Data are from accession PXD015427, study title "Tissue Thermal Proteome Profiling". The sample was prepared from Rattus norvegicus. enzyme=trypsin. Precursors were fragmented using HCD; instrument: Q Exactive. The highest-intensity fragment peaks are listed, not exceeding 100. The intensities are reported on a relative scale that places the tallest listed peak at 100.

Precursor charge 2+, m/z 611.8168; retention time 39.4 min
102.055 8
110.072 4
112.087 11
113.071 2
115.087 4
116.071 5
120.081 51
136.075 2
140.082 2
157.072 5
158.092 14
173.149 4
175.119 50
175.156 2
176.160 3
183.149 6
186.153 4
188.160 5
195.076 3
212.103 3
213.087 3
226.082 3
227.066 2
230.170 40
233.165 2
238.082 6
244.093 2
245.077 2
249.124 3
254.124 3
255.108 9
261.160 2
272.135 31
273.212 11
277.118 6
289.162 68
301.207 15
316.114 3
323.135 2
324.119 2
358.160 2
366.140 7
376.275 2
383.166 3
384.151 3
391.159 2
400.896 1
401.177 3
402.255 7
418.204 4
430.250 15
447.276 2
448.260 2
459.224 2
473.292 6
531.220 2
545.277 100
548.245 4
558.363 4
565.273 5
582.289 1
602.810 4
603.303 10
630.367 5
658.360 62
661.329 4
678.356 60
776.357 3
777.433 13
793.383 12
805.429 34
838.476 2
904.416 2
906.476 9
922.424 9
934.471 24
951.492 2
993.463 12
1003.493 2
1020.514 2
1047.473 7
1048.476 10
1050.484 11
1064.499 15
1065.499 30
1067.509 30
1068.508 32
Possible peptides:
#1 [+229.1629]-AEDLFENR: 0.99
Mass error: -0.2 ppm
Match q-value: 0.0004
Protein: La ribonucleoprotein 4B (Larp4b, A0A8I6AUI4)
Location: 1520-1527
Taxon: Rattus norvegicus
Stretches of unproven order: none
Ion assignments: 175.119 [y1]; 289.162 [y2]; 418.204 [y3]; 565.273 [y4]; 678.356 [y5]; 793.383 [y6]; 922.424 [y7]; 301.207 [b1]; 430.250 [b2]; 545.277 [b3]; 658.360 [b4]; 805.429 [b5]; 934.471 [b6]; 158.092 [y1-NH3]; 272.135 [y2-NH3]; 401.177 [y3-NH3]; 548.245 [y4-NH3]; 661.329 [y5-NH3]; 776.357 [y6-NH3]; 904.416 [y7-H2O]; 273.212 [a1]; 402.255 [a2]; 630.367 [a4]; 777.433 [a5]; 906.476 [a6]; 602.810 [precursor-H2O^2]; 603.303 [precursor-NH3^2]; 226.082 [internal EN-H2O]; 227.066 [internal ED-H2O]; 233.165 [internal LF-CO]; 244.093 [internal EN]; 245.077 [internal ED]; 249.124 [internal FE-CO]; 261.160 [internal LF]; 277.118 [internal FE]; 358.160 [internal EDL]; 391.159 [internal FEN]; 102.055 [Imm-E]; 112.087 [Imm-R-NH3]; 120.081 [Imm-F]; 230.170 [tag ion]